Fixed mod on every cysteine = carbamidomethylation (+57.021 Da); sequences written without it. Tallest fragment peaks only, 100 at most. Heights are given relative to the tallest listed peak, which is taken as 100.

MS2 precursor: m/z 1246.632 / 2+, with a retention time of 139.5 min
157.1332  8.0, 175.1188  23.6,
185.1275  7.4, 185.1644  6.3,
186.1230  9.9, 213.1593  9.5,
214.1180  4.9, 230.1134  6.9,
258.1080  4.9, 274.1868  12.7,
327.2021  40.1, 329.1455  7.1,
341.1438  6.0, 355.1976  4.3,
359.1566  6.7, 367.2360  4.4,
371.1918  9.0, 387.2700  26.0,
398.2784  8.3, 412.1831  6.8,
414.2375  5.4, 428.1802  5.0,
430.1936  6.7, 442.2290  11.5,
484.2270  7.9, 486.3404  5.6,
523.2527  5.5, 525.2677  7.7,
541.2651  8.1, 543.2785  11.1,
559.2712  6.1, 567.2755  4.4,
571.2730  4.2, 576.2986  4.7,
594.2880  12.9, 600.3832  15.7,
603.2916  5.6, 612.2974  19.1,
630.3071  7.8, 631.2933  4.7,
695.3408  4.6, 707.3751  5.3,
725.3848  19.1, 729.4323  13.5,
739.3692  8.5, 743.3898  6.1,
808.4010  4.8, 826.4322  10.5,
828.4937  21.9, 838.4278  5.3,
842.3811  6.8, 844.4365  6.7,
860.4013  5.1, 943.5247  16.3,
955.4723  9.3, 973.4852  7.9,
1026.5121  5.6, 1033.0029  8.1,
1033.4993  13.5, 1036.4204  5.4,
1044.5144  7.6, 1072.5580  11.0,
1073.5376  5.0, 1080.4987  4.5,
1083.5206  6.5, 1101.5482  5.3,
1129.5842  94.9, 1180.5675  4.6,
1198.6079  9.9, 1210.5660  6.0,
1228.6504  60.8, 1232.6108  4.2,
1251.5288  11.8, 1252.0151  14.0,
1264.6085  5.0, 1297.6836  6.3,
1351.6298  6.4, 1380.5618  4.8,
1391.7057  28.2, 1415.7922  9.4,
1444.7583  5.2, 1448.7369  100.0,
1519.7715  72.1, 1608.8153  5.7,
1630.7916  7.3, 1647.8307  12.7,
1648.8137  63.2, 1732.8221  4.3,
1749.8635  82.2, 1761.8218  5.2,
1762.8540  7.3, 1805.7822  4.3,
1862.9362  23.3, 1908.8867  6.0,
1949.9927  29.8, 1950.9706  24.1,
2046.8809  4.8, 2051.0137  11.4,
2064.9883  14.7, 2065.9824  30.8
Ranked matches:
1. AIADATSLTEAGYVGEDVENVLVR	0.99
Mods: none | Formula: C107H174N28O40 | Theoretical neutral mass: 2491.2442 Da | Bond coverage: 21 of 23 | From protein: ATP-dependent Clp protease ATP-binding subunit ClpX (clpX, O67356) | Protein positions: 139-162 | Protein's organism: Aquifex aeolicus | Residues whose order the peaks leave open: A1-I2, A3-D4
Annotation: 157.1332 [a2] | 175.1188 [y1] | 185.1275 [b2] | 185.1644 [internal VL-CO] | 186.1230 [internal NV-CO] | 213.1593 [internal VL] | 214.1180 [internal NV] | 258.1080 [internal ADA] | 274.1868 [y2] | 327.2021 [internal NVL] | 359.1566 [internal ADAT] | 371.1918 [b4] | 387.2700 [y3] | 414.2375 [a5] | 442.2290 [b5] | 486.3404 [y4] | 525.2677 [b6-H2O] | 543.2785 [b6] | 600.3832 [y5] | 612.2974 [b7-H2O] | 630.3071 [b7] | 725.3848 [b8-H2O] | 729.4323 [y6] | 743.3898 [b8] | 826.4322 [b9-H2O] | 828.4937 [y7] | 844.4365 [b9] | 943.5247 [y8] | 955.4723 [b10-H2O] | 973.4852 [b10] | 1026.5121 [b11-H2O] | 1044.5144 [b11] | 1072.5580 [y9] | 1083.5206 [b12-H2O] | 1101.5482 [b12] | 1129.5842 [y10] | 1228.6504 [y11] | 1264.6085 [b13] | 1391.7057 [y12] | 1448.7369 [y13] | 1519.7715 [y14] | 1630.7916 [y15-H2O] | 1648.8137 [y15] | 1732.8221 [y16-NH3] | 1749.8635 [y16] | 1862.9362 [y17] | 1949.9927 [y18] | 2051.0137 [y19]

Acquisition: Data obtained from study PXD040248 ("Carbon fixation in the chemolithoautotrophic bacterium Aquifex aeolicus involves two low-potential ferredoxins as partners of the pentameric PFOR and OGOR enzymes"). Taxon: Aquifex aeolicus. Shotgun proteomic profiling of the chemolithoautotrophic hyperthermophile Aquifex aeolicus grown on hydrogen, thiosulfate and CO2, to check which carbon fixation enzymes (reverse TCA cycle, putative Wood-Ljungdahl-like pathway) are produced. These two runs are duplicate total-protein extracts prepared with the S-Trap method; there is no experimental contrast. The sample: strain: VF5; material: cells; medium: SME mineral medium with thiosulfate under H2/CO2; time: late exponential phase; extract: total protein extract (5% SDS), S-Trap digestion. The proteins had been digested by trypsin. Spectra from Q Exactive, fragmentation method HCD.